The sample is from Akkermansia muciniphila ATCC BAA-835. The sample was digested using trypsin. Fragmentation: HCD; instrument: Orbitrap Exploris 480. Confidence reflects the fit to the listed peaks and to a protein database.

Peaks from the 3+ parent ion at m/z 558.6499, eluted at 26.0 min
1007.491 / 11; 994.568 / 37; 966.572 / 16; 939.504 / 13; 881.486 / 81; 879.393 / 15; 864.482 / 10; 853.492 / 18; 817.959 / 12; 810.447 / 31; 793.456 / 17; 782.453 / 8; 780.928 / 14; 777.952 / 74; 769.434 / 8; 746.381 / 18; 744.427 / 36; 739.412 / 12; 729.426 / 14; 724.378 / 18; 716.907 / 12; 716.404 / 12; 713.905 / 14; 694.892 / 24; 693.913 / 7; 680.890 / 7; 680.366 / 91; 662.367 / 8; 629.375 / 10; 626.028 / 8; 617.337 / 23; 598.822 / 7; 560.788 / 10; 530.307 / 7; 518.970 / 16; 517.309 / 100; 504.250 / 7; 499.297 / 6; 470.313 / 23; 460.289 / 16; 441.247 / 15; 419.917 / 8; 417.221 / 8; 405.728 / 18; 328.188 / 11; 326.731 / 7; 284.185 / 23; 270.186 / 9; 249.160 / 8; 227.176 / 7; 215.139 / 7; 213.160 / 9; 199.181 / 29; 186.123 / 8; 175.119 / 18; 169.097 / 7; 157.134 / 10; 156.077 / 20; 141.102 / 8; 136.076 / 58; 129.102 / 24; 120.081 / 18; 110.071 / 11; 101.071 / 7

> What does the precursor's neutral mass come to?
1672.928 Da, which is the difference m/z − 1.00728 multiplied by 3.

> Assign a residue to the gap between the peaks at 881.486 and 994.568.
A residue mass of 113.084, that of leucine or isoleucine (L/I), matches the observed gap of 113.082.

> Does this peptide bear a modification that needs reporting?
No, nothing to report.

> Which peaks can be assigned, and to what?
136.076 imm(Y)
175.119 y1
215.139 a2
405.728 b8^2+
441.247 b9^2+
460.289 y4
499.297 y5-H2O
517.309 y5
598.822 b12-H2O^2+
662.367 y6-H2O
680.366 y6
680.890 y13^2+
716.404 y14^2+
716.907 y14^2+ M+1
739.412 b7
780.928 y15^2+
782.453 a8
793.456 y7
810.447 b8
853.492 a9
881.486 b9
966.572 a10
994.568 b10

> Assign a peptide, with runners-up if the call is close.
IEARPTAAALYGTALR
Conf.: firm, 99%
Competing matches: none found

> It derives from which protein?
oxoglutarate dehydrogenase (succinyl-transferring) (Amuc_1693, B2UM67), residues 461 to 476.